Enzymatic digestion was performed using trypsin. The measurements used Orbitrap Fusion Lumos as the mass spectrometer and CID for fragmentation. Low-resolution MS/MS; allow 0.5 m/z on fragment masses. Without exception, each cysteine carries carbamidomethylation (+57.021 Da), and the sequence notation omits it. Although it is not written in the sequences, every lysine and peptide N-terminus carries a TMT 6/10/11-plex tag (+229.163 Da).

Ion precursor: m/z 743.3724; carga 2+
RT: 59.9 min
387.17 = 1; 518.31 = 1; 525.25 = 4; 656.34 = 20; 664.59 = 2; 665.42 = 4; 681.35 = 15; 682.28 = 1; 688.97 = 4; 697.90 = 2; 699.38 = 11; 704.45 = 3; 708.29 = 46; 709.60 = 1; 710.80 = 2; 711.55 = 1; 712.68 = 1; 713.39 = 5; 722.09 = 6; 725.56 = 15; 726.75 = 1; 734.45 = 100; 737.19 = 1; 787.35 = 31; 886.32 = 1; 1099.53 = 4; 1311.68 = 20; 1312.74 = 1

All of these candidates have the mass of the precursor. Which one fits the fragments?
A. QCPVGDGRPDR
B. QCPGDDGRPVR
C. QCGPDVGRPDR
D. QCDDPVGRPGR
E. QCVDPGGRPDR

The answer is C. Matches (b and y ions) = 6 for A, 5 for B, 8 for C, 3 for D and 6 for E.

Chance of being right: 99%
Identified fragments:
387.17 → y3
525.25 → y4-H2O
656.34 → b10++
681.35 → y6-H2O
699.38 → y6
734.45 → parent-H2O++
787.35 → b5
886.32 → b6
1099.53 → b8
1311.68 → b10
1312.74 → b10 isotope